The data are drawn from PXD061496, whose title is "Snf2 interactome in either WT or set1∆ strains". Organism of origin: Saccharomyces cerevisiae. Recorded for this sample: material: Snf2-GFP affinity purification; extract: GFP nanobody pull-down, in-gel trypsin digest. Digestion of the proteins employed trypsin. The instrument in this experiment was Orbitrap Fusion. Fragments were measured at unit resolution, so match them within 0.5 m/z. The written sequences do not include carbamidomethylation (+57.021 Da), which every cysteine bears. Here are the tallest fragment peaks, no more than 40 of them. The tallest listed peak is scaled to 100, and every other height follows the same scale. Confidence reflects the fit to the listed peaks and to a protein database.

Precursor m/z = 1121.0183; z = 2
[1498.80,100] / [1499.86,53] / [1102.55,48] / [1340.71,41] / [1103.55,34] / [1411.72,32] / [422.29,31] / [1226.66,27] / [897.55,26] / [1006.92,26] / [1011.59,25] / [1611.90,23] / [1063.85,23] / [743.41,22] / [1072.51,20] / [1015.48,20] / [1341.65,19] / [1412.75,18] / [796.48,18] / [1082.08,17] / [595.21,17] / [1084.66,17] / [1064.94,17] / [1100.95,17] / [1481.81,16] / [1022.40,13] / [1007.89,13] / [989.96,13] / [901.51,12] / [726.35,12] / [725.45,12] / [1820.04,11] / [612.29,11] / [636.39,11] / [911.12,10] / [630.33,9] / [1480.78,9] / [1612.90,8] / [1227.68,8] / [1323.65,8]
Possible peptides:
#1 ISN(deam)ANEISANTNNTCTISTSK (0.50)
#2 ISNAN(deam)EISANTNNTCTISTSK (0.40)
Same sequence; the site is what is uncertain.
From protein: SWI/SNF global transcription activator complex subunit SWP82 (SWP82, P43554); Organism: Saccharomyces cerevisiae
Peak assignments for the first candidate: y4 = 422.29, y6 = 636.39, y7 = 796.48, y8 = 897.55, y9 = 1011.59, y11 = 1226.66, y12 = 1340.71, y13 = 1411.72, y14 = 1498.80, y15 = 1611.90, b6 = 630.33, b7 = 743.41, b9 = 901.51, b10 = 1015.48, b17 = 1820.04, y12-17 = 1323.65, y14-18 = 1480.78, y14-17 = 1481.81, b6-18 = 612.29, b7-18 = 725.45, b7-17 = 726.35, y11 13C = 1227.68, y12 13C = 1341.65, y13 13C = 1412.75, y14 13C = 1499.86, y15 13C = 1612.90